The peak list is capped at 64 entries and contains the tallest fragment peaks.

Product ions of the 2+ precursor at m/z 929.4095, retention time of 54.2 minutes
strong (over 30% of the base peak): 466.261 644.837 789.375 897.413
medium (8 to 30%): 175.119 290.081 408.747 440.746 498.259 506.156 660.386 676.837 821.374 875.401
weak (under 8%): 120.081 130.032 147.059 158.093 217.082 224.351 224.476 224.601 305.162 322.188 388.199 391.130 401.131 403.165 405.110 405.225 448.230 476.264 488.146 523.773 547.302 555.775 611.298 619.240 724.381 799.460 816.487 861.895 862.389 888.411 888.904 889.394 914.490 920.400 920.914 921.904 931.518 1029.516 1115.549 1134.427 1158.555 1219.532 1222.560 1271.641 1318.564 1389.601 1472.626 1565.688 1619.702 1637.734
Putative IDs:
1) TDC[+71.0371]DIEDDRLAAM[+15.9949]FR | 90%
Measured neutral mass: 1856.804 Da
Fragment matches: 175.12 y1+; 322.19 y2+; 611.30 y5+; 724.38 y6+; 440.75 y7++; 498.26 y8++; 555.78 y9++; 676.84 y11++; 821.37 y13++; 217.08 b2+; 391.13 b3+; 506.16 b4+; 619.24 b5+; 1318.56 b11+; 1389.60 b12+; 158.09 y1-NH3+; 305.16 y2-NH3+; 405.23 y3-CH4SO+; 476.26 y4-CH4SO+; 547.30 y5-CH4SO+; 660.39 y6-CH4SO+; 816.49 y7-CH4SO+; 408.75 y7-CH4SO++; 931.52 y8-CH4SO+; 466.26 y8-CH4SO++; 523.77 y9-CH4SO++; 1222.56 y10-NH3+; 644.84 y11-CH4SO++; 789.38 y13-CH4SO++; 488.15 b4-H2O+; 1619.70 b14-CH4SO+; 897.41 precursor-CH4SO++; 920.40 precursor-H2O++; 403.17 internal C[+71.0371]DI; 405.11 internal DC[+71.0371]D; 120.08 imm(F)

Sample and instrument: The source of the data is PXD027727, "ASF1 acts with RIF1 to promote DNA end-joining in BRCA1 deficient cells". Source organism: Homo sapiens. Conditions of this sample: strain: HEK293T; material: cells; genotype: SFB tag knock-in at endogenous RIF1 N-terminus; treatment: bait: SFB-RIF1; extract: soluble fraction, tandem affinity purification. Proteins were cut into peptides with trypsin. Measured on Q Exactive HF (HCD).